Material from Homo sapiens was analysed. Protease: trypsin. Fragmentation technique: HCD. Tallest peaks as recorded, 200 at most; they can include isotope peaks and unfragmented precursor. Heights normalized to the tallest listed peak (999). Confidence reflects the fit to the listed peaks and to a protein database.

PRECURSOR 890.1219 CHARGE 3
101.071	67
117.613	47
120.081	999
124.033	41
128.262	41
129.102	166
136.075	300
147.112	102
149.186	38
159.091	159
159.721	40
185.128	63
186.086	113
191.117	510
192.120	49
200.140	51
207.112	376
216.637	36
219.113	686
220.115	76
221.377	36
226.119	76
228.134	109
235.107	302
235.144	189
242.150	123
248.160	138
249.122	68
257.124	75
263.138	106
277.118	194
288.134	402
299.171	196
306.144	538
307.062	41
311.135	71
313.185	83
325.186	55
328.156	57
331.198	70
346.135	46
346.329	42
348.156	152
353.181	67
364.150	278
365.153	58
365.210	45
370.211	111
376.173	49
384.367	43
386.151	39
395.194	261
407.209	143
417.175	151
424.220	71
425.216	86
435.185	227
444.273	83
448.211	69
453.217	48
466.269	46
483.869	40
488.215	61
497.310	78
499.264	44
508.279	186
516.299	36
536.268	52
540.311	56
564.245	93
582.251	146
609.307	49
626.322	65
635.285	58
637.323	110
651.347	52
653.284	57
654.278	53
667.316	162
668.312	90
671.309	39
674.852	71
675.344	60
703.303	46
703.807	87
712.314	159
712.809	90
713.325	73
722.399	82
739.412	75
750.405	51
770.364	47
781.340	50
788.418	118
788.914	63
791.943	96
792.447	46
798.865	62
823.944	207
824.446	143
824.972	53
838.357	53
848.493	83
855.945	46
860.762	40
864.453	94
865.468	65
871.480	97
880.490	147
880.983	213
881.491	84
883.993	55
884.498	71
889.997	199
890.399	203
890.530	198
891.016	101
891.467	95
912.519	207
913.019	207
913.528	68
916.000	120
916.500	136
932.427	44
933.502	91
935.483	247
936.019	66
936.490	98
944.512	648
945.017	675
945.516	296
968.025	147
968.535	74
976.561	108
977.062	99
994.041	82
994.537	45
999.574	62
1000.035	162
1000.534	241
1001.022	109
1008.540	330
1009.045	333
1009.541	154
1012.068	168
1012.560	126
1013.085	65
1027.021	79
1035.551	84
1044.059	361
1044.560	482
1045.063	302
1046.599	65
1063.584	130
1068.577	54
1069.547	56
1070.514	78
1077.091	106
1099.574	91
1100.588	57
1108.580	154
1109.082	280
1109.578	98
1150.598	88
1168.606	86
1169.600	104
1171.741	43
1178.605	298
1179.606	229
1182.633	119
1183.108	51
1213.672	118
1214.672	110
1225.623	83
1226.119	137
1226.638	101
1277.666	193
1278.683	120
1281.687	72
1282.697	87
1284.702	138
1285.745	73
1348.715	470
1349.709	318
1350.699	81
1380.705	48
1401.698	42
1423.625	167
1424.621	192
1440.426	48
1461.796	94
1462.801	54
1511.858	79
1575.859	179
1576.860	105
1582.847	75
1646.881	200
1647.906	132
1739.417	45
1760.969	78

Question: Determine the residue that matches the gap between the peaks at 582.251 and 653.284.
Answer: Subtraction gives 71.033, which matches the residue mass of alanine (A) (71.037).

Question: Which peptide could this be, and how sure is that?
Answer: FASFEAQGALANIAVDKANLEIM[+15.9949]TK (99%)

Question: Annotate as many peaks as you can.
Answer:
mz,ion
101.071,immonium Q
120.081,immonium F
129.102,y(1)-18
147.112,y(1)
185.128,int AL
186.086,int QG
191.117,a(2)
192.120,a(2) 13C
200.140,int KA
207.112,int SF-28
219.113,b(2)
220.115,b(2) 13C
228.134,int NI
235.107,int SF
242.150,int GAL
248.160,y(2)
249.122,int FE-28
257.124,int AQG
277.118,int FE
288.134,b(3)-18
299.171,int LAN
306.144,b(3)
313.185,int GALA
331.198,y(3)-64
348.156,int FEA
364.150,int SFE
365.153,int SFE 13C
370.211,int QGAL
395.194,y(3)
424.220,y(7)-17^2
425.216,a(4)
435.185,int ASFE
453.217,b(4)
508.279,y(4)
564.245,b(5)-18
582.251,b(5)
635.285,b(6)-18
637.323,y(5)
653.284,b(6)
674.852,y(12)^2
722.399,y(13)-18^2
750.405,y(6)
781.340,b(7)
788.418,y(14)^2
788.914,y(14)^2 13C
791.943,y(15)-64^2
792.447,y(15)-64^2 13C
823.944,y(15)^2
824.446,y(15)^2 13C
838.357,b(8)
864.453,y(7)
871.480,y(16)-18^2
880.490,y(16)^2
912.519,y(18)-64^2
913.019,y(18)-64^2 13C
913.528,y(18)-64^2 13C2
916.000,y(17)^2
916.500,y(17)^2 13C
935.483,y(8)
936.490,y(8) 13C
944.512,y(18)^2
945.017,y(18)^2 13C
945.516,y(18)^2 13C2
1000.035,y(19)-17^2
1000.534,y(19)-17^2 13C
1008.540,y(19)^2
1009.045,y(19)^2 13C
1009.541,y(19)^2 13C2
1012.068,y(20)-64^2
1035.551,y(20)-17^2
1044.059,y(20)^2
1044.560,y(20)^2 13C
1045.063,y(20)^2 13C2
1063.584,y(9)
1099.574,y(21)-18^2
1108.580,y(21)^2
1109.082,y(21)^2 13C
1109.578,y(21)^2 13C2
1178.605,y(10)
1179.606,y(10) 13C
1213.672,y(11)-64
1214.672,y(11)-64 13C
1225.623,y(23)^2
1226.119,y(23)^2 13C
1277.666,y(11)
1348.715,y(12)
1349.709,y(12) 13C
1461.796,y(13)
1462.801,y(13) 13C
1575.859,y(14)
1576.860,y(14) 13C
1646.881,y(15)

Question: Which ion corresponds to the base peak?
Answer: The m/z 120.081 peak is immonium F, meaning the immonium ion of phenylalanine.